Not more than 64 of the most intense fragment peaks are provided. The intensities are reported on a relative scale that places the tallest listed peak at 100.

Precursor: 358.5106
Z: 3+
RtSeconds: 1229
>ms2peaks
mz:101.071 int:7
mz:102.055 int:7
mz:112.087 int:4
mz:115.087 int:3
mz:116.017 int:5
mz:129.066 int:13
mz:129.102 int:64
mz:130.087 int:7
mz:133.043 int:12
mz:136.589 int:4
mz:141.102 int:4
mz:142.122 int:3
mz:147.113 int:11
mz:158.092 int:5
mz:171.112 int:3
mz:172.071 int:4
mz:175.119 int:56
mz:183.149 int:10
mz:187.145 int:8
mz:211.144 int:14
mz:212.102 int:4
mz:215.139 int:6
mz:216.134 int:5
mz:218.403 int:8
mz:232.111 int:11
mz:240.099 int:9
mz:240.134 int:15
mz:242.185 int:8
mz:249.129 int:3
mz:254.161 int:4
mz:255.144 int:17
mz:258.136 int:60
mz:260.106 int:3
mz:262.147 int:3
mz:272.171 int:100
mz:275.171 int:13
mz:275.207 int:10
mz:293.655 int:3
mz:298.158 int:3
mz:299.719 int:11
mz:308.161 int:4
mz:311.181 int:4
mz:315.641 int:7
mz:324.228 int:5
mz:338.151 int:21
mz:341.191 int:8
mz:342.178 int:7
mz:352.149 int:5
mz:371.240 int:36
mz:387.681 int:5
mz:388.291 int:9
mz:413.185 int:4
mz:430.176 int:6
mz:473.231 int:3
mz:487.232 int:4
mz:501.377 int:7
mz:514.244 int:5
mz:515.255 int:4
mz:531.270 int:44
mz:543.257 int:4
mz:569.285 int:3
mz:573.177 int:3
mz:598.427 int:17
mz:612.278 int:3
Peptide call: M(ox)KD(-h2o)GLC(cam)VPR - 85%
Modifications: oxidation on M1, dehydration on D3 and carbamidomethylation on C6; Calculated mass: 1072.5158 Da; Precursor error: -5.4 ppm; Bonds covered: 5 of 8; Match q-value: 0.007; Protein match: Apolipoprotein M (APOM, O95445); Protein positions: 90-98; Organism: Homo sapiens
Interpreted peaks: 175.119 -> y1, 272.171 -> y2, 136.589 -> y2²⁺, 371.240 -> y3, 531.270 -> y4, 430.176 -> b4, 543.257 -> b5, 352.149 -> b6²⁺, 158.092 -> y1-NH3, 254.161 -> y2-H2O, 255.144 -> y2-NH3, 514.244 -> y4-NH3, 112.087 -> immonium R-NH3, 133.043 -> immonium C(cam)

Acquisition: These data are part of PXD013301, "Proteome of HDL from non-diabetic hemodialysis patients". Origin (species): Homo sapiens. Experimental condition: material: HDL from plasma; clinical group: hemodialysis, non-diabetic. For digestion, trypsin was used. The mass spectrometer used for acquisition was Q Exactive.